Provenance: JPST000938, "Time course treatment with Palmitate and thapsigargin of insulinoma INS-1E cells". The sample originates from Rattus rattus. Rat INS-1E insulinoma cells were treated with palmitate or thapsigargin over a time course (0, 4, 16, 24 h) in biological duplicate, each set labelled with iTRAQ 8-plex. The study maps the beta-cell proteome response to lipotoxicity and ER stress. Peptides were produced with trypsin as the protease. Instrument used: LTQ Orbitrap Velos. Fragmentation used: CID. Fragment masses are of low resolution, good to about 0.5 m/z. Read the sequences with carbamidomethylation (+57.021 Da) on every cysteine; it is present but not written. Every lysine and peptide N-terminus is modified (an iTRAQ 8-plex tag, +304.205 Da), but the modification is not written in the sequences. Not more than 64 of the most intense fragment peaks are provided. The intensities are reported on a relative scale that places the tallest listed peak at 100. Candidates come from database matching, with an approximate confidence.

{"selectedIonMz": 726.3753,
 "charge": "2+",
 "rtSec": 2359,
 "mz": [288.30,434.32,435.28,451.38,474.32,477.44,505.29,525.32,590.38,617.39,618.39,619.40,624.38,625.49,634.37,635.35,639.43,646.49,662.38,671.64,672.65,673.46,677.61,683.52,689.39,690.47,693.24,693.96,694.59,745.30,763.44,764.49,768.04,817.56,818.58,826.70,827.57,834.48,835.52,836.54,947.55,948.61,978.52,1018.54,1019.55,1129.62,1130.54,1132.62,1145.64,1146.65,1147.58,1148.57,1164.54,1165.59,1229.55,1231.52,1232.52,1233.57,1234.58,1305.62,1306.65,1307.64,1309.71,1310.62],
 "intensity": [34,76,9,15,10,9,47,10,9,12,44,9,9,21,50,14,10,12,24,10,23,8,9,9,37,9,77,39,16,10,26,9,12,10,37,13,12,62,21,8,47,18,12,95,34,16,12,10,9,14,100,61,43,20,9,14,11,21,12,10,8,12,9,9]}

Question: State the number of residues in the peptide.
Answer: It has 10 residues.

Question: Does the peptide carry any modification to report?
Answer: No, there is none to report.

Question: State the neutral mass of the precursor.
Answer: The expression (m/z − 1.00728) × 2 evaluates to 1450.736 Da.

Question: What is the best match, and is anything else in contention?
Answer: EALAECGELR (99%)

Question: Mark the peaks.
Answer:
- y2, 288.30
- y4, 474.32
- y5, 634.37
- y6, 763.44
- y7, 834.48
- y8, 947.55
- y9, 1018.54
- b1, 434.32
- b2, 505.29
- b3, 618.39
- b4, 689.39
- b5, 818.58
- b6, 978.52
- b8, 1164.54
- b8-H2O, 1146.65
- a2, 477.44
- a3, 590.38
- b1 isotope, 435.28
- b3 isotope, 619.40
- y5 isotope, 635.35
- b4 isotope, 690.47
- y6 isotope, 764.49
- y7 isotope, 835.52
- y8 isotope, 948.61
- y9 isotope, 1019.55
- b8 isotope, 1165.59

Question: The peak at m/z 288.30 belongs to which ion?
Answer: m/z 288.30, ion y2, the last 2 residues (LR), charge 1+.

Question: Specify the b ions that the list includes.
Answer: b1, b2, b3, b4, b5, b6 and b8.

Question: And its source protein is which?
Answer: Aftiphilin (Aftph, A0A8I5ZX25, Rattus norvegicus), residues 687 to 696.

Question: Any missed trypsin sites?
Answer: Missed sites: 0.